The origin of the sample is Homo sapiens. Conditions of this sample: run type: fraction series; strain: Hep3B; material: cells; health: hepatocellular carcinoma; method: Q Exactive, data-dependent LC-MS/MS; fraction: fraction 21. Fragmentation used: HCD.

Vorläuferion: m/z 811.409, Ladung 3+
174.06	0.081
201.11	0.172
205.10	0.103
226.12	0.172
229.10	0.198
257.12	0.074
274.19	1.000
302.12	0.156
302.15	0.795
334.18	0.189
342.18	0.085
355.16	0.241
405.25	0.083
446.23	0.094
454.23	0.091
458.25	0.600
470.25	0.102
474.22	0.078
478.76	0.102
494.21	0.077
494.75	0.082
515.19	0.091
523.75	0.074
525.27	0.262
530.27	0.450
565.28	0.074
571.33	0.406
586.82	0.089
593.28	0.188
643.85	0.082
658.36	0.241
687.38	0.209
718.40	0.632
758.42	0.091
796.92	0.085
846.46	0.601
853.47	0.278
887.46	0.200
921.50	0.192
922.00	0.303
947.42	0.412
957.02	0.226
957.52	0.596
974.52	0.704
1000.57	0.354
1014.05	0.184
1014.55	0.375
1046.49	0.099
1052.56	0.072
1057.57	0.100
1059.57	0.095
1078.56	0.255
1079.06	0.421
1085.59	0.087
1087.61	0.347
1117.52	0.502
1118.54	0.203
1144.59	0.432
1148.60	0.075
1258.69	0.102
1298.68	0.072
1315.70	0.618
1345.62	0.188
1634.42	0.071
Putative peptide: LGYVC[+57.0215]PQEVAPMLQQFIRPW (fairly high, 90%)
Chemical formula: C113H170N28O28S2; Intensity explained: 53%; Bond coverage: 13 of 19; Precursor neutral mass: 2431.205 Da
Annotation: [(205.10, "y1"), (302.15, "y2"), (458.25, "y3"), (571.33, "y4"), (718.40, "y5"), (846.46, "y6"), (974.52, "y7"), (1087.61, "y8"), (1315.70, "y10"), (658.36, "y10++"), (334.18, "b3"), (593.28, "b5"), (947.42, "b8"), (1046.49, "b9"), (1117.52, "b10"), (1345.62, "b12"), (1298.68, "y10-NH3"), (565.28, "a5"), (201.11, "PM-CO internal"), (226.12, "PQ internal"), (229.10, "PM internal"), (257.12, "QQ internal"), (342.18, "PML internal"), (355.16, "PQE internal"), (454.23, "PQEV internal"), (470.25, "PMLQ internal"), (515.19, "C[+57.0215]PQE internal"), (525.27, "PQEVA internal")]